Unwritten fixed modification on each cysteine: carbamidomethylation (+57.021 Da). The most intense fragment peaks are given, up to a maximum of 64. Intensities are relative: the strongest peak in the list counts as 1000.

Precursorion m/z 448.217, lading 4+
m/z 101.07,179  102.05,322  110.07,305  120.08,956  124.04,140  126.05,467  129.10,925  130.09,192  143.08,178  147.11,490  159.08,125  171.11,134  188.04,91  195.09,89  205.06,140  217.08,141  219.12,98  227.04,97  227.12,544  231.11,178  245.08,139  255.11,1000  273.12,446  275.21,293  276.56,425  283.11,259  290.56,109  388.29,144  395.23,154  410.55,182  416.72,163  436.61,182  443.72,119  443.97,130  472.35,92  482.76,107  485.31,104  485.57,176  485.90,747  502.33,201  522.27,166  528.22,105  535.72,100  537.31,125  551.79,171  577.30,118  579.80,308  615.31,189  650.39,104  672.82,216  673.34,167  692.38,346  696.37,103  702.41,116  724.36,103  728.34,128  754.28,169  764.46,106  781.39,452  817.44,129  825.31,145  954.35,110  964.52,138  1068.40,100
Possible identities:
- [Acetyl]-QFQDAGHFDAENIKK [firm]
Molecular formula: C79H116N22O26
Share of listed intensity explained: 41%
Bond coverage: 10 of 14
Source protein: Spectrin alpha chain, non-erythrocytic 1 (SPTAN1, Q13813)
Residues: 743-757
Taxon: Homo sapiens
Neutral mass: 1788.839 Da
Ion assignments:
imm. F: 120.08
y1-H2O: 129.10
y1: 147.11
imm. E: 102.05
y10²⁺: 579.80
imm. H: 110.07
y2: 275.21
y12²⁺: 672.82
y4: 502.33
y1-NH3: 130.09
y11²⁺: 615.31
y11³⁺: 410.55
imm. Q: 101.07
a1: 143.08
y3: 388.29
y8: 964.52
precursor-NH3⁴⁺: 443.97
y7: 817.44
y13-NH3²⁺: 728.34
precursor-H2O⁴⁺: 443.72
y6: 702.41
y8²⁺: 482.76
y4-NH3: 485.31
b9-H2O²⁺: 535.72

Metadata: The origin of the sample is Homo sapiens. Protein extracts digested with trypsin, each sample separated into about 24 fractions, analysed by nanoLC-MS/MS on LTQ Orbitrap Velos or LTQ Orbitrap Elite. Enzyme: trypsin. Fragmentation type: HCD.